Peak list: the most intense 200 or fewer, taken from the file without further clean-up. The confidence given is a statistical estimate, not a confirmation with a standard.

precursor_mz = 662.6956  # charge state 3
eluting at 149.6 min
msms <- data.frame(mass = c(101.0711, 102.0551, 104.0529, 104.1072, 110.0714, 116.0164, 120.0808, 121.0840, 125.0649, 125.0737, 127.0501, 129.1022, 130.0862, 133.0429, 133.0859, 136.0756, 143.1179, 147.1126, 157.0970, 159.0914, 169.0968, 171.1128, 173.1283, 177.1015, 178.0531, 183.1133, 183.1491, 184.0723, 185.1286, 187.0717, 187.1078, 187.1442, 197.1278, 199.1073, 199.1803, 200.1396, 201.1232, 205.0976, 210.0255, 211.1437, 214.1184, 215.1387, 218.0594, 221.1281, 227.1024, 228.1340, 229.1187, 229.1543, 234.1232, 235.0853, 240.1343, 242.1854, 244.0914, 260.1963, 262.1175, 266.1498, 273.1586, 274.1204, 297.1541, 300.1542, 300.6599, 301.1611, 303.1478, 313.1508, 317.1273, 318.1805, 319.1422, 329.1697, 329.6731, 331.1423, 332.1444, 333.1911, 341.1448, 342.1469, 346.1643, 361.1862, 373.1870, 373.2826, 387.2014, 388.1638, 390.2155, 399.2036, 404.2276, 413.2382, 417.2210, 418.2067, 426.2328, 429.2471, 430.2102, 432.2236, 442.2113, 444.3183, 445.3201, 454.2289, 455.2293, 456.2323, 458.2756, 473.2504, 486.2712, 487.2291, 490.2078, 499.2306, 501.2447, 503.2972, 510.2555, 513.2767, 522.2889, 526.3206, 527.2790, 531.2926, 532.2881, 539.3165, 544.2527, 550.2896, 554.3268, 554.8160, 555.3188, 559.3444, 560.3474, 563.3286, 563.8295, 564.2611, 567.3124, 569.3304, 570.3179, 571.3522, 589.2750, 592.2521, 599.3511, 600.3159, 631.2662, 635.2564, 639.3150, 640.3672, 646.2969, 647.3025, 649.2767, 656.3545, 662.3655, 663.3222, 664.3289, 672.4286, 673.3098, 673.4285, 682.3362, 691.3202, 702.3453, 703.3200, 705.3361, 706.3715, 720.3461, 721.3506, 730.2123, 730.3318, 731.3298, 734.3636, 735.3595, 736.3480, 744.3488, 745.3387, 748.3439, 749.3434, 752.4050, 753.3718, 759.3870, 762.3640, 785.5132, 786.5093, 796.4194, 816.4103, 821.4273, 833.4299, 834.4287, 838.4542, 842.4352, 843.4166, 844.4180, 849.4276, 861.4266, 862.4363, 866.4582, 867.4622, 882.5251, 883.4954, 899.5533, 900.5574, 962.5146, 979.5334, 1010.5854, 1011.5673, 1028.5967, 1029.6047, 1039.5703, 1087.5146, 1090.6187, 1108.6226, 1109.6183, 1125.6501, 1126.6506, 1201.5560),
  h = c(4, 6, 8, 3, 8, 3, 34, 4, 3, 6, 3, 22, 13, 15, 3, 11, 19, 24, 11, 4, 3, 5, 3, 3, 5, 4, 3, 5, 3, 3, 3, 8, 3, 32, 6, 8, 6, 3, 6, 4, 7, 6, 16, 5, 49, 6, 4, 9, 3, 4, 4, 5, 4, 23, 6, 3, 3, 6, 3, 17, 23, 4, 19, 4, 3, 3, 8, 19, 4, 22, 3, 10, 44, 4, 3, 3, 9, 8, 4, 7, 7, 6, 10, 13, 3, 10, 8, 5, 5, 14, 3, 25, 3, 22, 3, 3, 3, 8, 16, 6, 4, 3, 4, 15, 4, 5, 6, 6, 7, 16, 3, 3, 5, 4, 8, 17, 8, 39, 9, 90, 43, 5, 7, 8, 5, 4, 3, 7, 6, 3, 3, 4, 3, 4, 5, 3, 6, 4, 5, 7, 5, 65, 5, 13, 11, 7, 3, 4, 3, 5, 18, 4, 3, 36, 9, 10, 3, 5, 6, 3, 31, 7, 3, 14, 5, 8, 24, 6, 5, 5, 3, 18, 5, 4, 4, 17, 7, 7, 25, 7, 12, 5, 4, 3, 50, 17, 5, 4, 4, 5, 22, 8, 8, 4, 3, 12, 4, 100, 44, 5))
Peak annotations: 147.1126 [y(1)]; 260.1963 [y(2)]; 373.2826 [y(3)]; 187.1442 [y(3)^2]; 444.3183 [y(4)]; 559.3444 [y(5)]; 672.4286 [y(6)]; 785.5132 [y(7)]; 899.5533 [y(8)]; 1028.5967 [y(9)]; 1125.6501 [y(10)]; 563.3286 [y(10)^2]; 157.0970 [b(2)]; 214.1184 [b(3)]; 361.1862 [b(4)]; 418.2067 [b(5)]; 531.2926 [b(6)]; 691.3202 [b(7)]; 748.3439 [b(8)]; 861.4266 [b(9)]; 1087.5146 [b(11)]; 1201.5560 [b(12)]; 130.0862 [y(1)-NH3]; 242.1854 [y(2)-H2O]; 882.5251 [y(8)-NH3]; 1010.5854 [y(9)-H2O]; 1011.5673 [y(9)-NH3]; 1108.6226 [y(10)-NH3]; 554.3268 [y(10)-H2O^2]; 554.8160 [y(10)-NH3^2]; 513.2767 [b(6)-H2O]; 673.3098 [b(7)-H2O]; 730.3318 [b(8)-H2O]; 843.4166 [b(9)-H2O]; 129.1022 [a(2)]; 333.1911 [a(4)]; 390.2155 [a(5)]; 503.2972 [a(6)]; 720.3461 [a(8)]; 833.4299 [a(9)]; 143.1179 [int. GL-CO]; 171.1128 [int. GL]; 177.1015 [int. GF-CO]; 183.1491 [int. IP-CO]; 185.1286 [int. AL]; 187.0717 [int. DA]; 199.1073 [int. PE-CO]; 200.1396 [int. NL-CO]; 201.1232 [int. ID-CO]; 205.0976 [int. GF]; 211.1437 [int. IP]; 218.0594 [int. C[Carbamidomethyl]G]; 227.1024 [int. PE]; 228.1340 [int. NL]; 229.1187 [int. ID]; 244.0914 [int. EN]; 262.1175 [int. GGF]; 274.1204 [int. LC[Carbamidomethyl]]; 300.1542 [int. IDA]; 318.1805 [int. FGL]; 319.1422 [int. GGFG]; 331.1423 [int. GLC[Carbamidomethyl]]; 341.1448 [int. PEN]; 388.1638 [int. GLC[Carbamidomethyl]G]; 413.2382 [int. LIDA]; 454.2289 [int. IPEN]; 567.3124 [int. PENLI]; 682.3362 [int. PENLID]; 102.0551 [imm E]; 120.0808 [imm F]; 133.0429 [imm C(cam)]; 121.0840 [imm F M+1]; 332.1444 [int. GLC[Carbamidomethyl] M+1]; 342.1469 [int. PEN M+1]; 445.3201 [y(4) M+1]; 455.2293 [int. IPEN M+1]; 555.3188 [y(10)-NH3^2 M+1]; 560.3474 [y(5) M+1]; 563.8295 [y(10)^2 M+1]; 673.4285 [y(6) M+1]; 721.3506 [a(8) M+1]; 731.3298 [b(8)-H2O M+1]; 749.3434 [b(8) M+1]; 834.4287 [a(9) M+1]; 844.4180 [b(9)-H2O M+1]; 862.4363 [b(9) M+1]; 900.5574 [y(8) M+1]; 1029.6047 [y(9) M+1]; 1109.6183 [y(10)-NH3 M+1]; 1126.6506 [y(10) M+1]
Plausible peptides:
1. VGGFGLC[Carbamidomethyl]GIPENLIDALLK [secure]
Modifications: carbamidomethylation on C7; Mass error: -0.3 ppm; Matched intensity: 70%; Bonds covered: 17 of 18; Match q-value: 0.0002; Observed mass: 1985.065 Da; Residues the ladder does not order: V1-G2

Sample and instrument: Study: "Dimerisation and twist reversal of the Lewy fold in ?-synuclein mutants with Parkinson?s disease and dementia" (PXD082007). Source species: Homo sapiens. Protease: trypsin. Fragmentation used: HCD.